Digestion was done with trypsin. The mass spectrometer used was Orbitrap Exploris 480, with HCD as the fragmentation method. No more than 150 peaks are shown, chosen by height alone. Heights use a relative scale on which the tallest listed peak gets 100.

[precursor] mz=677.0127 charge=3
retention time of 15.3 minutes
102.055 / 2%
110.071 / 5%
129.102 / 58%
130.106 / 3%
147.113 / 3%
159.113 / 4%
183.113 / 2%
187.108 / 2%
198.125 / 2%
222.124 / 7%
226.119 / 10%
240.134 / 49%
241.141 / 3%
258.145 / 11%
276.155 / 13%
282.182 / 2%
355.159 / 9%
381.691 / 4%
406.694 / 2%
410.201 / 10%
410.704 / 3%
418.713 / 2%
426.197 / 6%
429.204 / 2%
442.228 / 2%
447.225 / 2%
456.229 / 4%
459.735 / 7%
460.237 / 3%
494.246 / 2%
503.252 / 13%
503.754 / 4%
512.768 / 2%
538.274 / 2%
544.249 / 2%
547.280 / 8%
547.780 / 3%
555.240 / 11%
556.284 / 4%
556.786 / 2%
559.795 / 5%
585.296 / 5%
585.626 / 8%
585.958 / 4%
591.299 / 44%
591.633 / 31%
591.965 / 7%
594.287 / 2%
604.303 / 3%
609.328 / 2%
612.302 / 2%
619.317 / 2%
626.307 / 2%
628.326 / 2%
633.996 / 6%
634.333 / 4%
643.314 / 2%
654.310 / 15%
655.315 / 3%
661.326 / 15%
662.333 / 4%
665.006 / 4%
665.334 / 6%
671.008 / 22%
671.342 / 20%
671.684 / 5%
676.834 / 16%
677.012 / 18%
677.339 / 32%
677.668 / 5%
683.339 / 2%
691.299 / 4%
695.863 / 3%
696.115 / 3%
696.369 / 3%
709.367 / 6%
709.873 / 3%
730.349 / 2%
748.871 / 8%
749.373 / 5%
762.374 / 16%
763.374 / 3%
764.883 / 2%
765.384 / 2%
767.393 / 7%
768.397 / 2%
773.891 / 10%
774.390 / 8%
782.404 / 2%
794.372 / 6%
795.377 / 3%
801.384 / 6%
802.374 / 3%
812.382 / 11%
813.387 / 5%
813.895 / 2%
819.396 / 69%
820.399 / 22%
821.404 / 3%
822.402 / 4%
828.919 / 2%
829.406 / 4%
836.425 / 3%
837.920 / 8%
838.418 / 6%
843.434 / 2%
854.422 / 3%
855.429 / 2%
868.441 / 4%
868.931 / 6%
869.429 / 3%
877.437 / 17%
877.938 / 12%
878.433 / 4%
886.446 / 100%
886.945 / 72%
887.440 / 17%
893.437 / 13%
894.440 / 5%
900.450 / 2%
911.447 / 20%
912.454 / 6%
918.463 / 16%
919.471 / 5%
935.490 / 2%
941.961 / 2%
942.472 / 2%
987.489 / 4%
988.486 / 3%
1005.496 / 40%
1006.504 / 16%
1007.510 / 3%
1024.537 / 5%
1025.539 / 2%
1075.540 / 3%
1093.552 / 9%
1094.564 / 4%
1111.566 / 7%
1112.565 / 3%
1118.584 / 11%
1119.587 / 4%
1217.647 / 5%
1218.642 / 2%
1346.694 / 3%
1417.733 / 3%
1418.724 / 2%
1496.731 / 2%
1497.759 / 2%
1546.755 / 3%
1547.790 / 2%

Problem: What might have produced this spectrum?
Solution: EKPQEAEVISVGTGGRDEK 99%

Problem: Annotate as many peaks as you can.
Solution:
a1: 102.055
y1-H2O: 129.102
y1-H2O isotope: 130.106
y1: 147.113
SV-CO internal: 159.113
SV internal: 187.108
PQ-CO internal: 198.125
PQ internal: 226.119
b2-H2O: 240.134
b2: 258.145
y2: 276.155
PQE internal: 355.159
y7++: 381.691
b7++: 406.694
y8++: 410.201
y8++ isotope: 410.704
PQEA internal: 426.197
b8-H2O++: 447.225
b8++: 456.229
y9++: 459.735
y9++ isotope: 460.237
y10-H2O++: 494.246
y10++: 503.252
y10++ isotope: 503.754
b9++: 512.768
y4: 547.280
PQEAE internal: 555.240
b10++: 556.284
b10++ isotope: 556.786
y11++: 559.795
y17+++: 591.299
y17+++ isotope: 591.633
y17+++ 2nd isotope: 591.965
b5-H2O: 594.287
y5: 604.303
y12++: 609.328
b5: 612.302
y18+++: 633.996
y18+++ isotope: 634.333
y6-H2O: 643.314
PQEAEV internal: 654.310
PQEAEV internal isotope: 655.315
y6: 661.326
y6 isotope: 662.333
precursor-H2O+++: 671.008
precursor-H2O+++ isotope: 671.342
precursor+++: 677.012
b6: 683.339
y14++: 709.367
y14++ isotope: 709.873
y7: 762.374
y7 isotope: 763.374
y15-H2O++: 764.883
y15-H2O++ isotope: 765.384
y15++: 773.891
y15++ isotope: 774.390
b7-H2O: 794.372
b7-H2O isotope: 795.377
y8-H2O: 801.384
y8-NH3: 802.374
b7: 812.382
b7 isotope: 813.387
y8: 819.396
y8 isotope: 820.399
y8 2nd isotope: 821.404
y16-H2O++: 828.919
y16-NH3++: 829.406
y16++: 837.920
y16++ isotope: 838.418
b17-H2O++: 868.441
b17-NH3++: 868.931
b17-NH3++ isotope: 869.429
b17++: 877.437
b17++ isotope: 877.938
b17++ 2nd isotope: 878.433
y17++: 886.446
y17++ isotope: 886.945
y17++ 2nd isotope: 887.440
b8-H2O: 893.437
b8-H2O isotope: 894.440
y9-H2O: 900.450
b8: 911.447
b8 isotope: 912.454
y9: 918.463
y9 isotope: 919.471
b18++: 941.961
y10-H2O: 987.489
y10-H2O isotope: 988.486
y10: 1005.496
y10 isotope: 1006.504
y10 2nd isotope: 1007.510
b9: 1024.537
b9 isotope: 1025.539
b10-H2O: 1093.552
b10-H2O isotope: 1094.564
b10: 1111.566
b10 isotope: 1112.565
y11: 1118.584
y11 isotope: 1119.587
y12: 1217.647
y12 isotope: 1218.642
y13: 1346.694
y14: 1417.733
y15: 1546.755